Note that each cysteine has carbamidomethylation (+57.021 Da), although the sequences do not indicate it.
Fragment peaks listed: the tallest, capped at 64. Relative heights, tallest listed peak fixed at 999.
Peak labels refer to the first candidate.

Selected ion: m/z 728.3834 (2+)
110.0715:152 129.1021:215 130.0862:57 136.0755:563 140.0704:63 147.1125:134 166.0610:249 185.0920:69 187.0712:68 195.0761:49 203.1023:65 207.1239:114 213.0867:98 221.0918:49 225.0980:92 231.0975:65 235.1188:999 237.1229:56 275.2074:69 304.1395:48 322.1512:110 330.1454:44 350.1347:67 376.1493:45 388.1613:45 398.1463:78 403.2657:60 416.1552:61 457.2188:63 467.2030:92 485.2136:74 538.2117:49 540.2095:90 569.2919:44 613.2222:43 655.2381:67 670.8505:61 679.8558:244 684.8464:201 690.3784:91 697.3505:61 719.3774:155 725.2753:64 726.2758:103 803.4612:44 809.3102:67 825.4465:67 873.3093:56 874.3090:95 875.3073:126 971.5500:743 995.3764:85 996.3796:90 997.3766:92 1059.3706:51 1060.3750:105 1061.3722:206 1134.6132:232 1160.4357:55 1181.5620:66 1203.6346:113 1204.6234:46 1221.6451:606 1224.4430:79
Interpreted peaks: 110.0715 immonium H, 129.1021 y1-H2O, 130.0862 y1-NH3, 136.0755 immonium Y, 147.1125 y1, 207.1239 a2, 225.0980 HS internal, 235.1188 b2, 275.2074 y2, 304.1395 b3-H2O, 322.1512 b3, 388.1613 HSY internal, 403.2657 y3, 457.2188 a4, 467.2030 b4-H2O, 485.2136 b4, 569.2919 PALSAE internal, 670.8505 y12-H2O 2+, 679.8558 y12 2+, 690.3784 y6, 719.3774 precursor-H2O 2+, 803.4612 y7, 971.5500 y9, 1134.6132 y10, 1181.5620 b11, 1203.6346 y11-H2O, 1204.6234 y11-NH3, 1221.6451 y11
Peptide: PHSYPALSAEQKK (prob. 99%)
Modifications: none | Formula: C65H102N18O20 | Matched intensity: 64% | Backbone bonds with an ion: 9 of 12 | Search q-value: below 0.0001 | Protein's organism: Homo sapiens | Neutral mass: 1454.752 Da

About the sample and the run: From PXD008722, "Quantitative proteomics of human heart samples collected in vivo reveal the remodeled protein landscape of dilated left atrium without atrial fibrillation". Source organism: Homo sapiens. Proteins were subjected to digestion with trypsin. The peptide ions were fragmented by HCD; the mass spectrometer was Q Exactive.